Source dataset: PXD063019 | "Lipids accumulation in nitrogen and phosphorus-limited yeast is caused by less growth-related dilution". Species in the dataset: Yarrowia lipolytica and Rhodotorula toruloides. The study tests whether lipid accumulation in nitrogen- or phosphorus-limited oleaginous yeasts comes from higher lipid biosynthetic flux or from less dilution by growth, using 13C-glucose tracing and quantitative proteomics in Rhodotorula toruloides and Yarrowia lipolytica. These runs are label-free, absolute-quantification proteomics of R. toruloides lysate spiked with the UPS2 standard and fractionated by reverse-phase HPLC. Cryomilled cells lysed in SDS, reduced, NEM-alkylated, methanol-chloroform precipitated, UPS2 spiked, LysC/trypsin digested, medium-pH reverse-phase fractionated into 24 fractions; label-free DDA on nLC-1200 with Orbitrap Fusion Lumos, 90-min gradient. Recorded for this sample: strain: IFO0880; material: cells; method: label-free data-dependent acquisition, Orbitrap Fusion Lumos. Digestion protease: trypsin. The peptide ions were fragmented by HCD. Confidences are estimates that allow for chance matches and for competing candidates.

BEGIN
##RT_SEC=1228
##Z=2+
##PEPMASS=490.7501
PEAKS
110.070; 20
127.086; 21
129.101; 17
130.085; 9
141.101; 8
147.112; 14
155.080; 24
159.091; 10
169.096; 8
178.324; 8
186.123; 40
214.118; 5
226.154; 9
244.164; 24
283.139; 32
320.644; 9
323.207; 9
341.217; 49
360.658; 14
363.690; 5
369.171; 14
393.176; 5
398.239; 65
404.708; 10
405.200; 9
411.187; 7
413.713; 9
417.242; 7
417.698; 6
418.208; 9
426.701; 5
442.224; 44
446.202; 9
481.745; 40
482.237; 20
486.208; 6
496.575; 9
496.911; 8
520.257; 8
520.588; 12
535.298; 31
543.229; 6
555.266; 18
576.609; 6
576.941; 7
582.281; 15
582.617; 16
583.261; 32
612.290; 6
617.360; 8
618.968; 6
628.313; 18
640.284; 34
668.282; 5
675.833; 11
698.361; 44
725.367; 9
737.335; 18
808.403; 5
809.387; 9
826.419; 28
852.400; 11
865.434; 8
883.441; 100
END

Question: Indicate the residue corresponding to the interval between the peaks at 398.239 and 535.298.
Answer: Gap: 137.059 | Match: histidine (H) | Residue mass: 137.059

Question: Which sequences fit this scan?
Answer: PGQYHGPPK
Match confidence: very strong, 99%

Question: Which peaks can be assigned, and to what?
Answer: imm. H 110.070, a2 127.086, y1-H2O 129.101, y1-NH3 130.085, y1 147.112, b2 155.080, y2-H2O 226.154, y2 244.164, b3 283.139, b6 2+ 320.644, y3-H2O 323.207, y3 341.217, b7-NH3 2+ 360.658, b7 2+ 369.171, y4 398.239, y7-NH3 2+ 405.200, y7 2+ 413.713, b8 2+ 417.698, a4 418.208, y8 2+ 442.224, b4 446.202, precursor-H2O 2+ 481.745, precursor-NH3 2+ 482.237, internal-GQYH 486.208, y5 535.298, a5 555.266, b5 583.261, a6 612.290, b6 640.284, y6 698.361, b7 737.335, y7-NH3 809.387, y7 826.419, y8 883.441

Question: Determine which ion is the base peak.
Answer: Peak m/z 883.441 -> y8: the last 8 residues (GQYHGPPK), charge 1+.

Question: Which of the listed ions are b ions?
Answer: b2, b3, b4, b5, b6, b7 and b8.